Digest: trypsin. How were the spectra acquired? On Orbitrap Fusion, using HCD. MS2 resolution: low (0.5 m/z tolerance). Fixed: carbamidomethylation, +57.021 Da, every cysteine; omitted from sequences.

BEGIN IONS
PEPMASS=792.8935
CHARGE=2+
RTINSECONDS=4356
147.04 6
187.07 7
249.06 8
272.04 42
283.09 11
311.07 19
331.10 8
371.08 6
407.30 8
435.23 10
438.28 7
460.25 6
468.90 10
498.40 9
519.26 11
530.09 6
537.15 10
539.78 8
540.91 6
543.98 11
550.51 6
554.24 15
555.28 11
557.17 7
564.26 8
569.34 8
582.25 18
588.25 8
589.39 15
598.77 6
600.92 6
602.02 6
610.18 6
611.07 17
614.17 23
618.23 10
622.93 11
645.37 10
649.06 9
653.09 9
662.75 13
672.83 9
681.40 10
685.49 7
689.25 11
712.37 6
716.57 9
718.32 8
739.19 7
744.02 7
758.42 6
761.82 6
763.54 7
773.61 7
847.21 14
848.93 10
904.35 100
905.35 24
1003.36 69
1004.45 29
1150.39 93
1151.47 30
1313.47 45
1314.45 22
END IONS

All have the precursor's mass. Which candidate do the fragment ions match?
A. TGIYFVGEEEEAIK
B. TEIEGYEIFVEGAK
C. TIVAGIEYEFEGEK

A; TGIYFVGEEEEAIK.

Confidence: 99%
Marked peaks: 147.04 (y1), 272.04 (b3), 331.10 (y3), 435.23 (b4), 460.25 (y4), 554.24 (a5), 564.26 (b5-H2O), 582.25 (b5), 589.39 (y5), 681.40 (b6), 718.32 (y6), 847.21 (y7), 904.35 (y8), 905.35 (y8 isotope), 1003.36 (y9), 1004.45 (y9 isotope), 1150.39 (y10), 1151.47 (y10 isotope), 1313.47 (y11), 1314.45 (y11 isotope)